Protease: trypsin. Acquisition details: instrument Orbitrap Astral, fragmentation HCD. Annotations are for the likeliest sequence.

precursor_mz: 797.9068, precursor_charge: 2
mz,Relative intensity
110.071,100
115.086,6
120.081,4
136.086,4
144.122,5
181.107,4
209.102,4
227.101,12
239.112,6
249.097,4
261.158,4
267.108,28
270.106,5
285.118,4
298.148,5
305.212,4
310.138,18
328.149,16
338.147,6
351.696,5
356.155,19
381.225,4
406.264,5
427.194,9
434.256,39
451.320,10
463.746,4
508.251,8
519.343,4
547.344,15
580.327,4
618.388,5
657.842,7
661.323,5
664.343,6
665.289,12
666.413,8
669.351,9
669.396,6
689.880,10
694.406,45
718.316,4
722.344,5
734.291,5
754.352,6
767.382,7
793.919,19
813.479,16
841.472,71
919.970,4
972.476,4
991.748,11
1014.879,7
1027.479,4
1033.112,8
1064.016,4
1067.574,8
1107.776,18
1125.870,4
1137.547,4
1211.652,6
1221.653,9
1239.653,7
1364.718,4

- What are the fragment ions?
  110.071 imm(H), 120.081 imm(F), 181.107 int. AH-CO, 209.102 int. AH, 227.101 int. PE, 239.112 int. HE-CO, 249.097 int. HE-H2O, 261.158 int. IF, 267.108 int. HE, 305.212 whole tag, 310.138 int. PET-H2O, 328.149 int. PET, 338.147 y3-H2O, 356.155 y3, 406.264 a1, 427.194 y4, 434.256 b1, 519.343 a2, 547.344 b2, 665.289 int. PETAHE, 666.413 a3, 694.406 b3, 813.479 a4, 841.472 b4, 1067.574 b6, 1211.652 a8, 1221.653 b8-H2O, 1239.653 b8

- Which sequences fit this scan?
  1. [TMTpro]-EIFFPETAHEA | 99%

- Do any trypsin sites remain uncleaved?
  No, none.

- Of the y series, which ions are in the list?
  y3 and y4.